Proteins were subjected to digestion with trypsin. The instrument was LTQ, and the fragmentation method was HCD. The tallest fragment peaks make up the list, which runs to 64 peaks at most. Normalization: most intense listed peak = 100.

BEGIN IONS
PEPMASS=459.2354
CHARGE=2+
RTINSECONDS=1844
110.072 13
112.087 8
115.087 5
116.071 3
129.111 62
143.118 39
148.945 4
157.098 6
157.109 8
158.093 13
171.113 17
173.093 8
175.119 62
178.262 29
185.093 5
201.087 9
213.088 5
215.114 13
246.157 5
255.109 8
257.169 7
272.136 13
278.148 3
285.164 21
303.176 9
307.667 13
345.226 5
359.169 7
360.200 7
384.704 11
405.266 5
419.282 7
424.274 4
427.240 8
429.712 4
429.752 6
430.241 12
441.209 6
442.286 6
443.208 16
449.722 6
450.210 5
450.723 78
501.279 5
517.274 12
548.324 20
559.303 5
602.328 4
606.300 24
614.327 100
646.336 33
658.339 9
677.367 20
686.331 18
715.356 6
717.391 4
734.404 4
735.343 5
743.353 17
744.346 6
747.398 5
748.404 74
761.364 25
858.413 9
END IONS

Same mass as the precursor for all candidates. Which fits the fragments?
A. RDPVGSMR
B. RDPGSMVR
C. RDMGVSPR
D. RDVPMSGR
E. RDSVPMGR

Answer: E

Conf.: near certain, 99%
Peaks accounted for:
* 112.09 = R-17 immonium
* 157.11 = y(1)-18
* 158.09 = y(1)-17
* 175.12 = y(1)
* 215.11 = y(2)-17
* 255.11 = b(2)-17
* 272.14 = b(2)
* 278.15 = b(5)^2
* 359.17 = b(3)
* 441.21 = b(4)-17
* 443.21 = y(4)-17
* 450.72 = precursor-17^2
* 559.30 = y(5)
* 646.34 = y(6)
* 658.34 = a(6)
* 686.33 = b(6)
* 715.36 = a(7)
* 743.35 = b(7)
* 761.36 = y(7)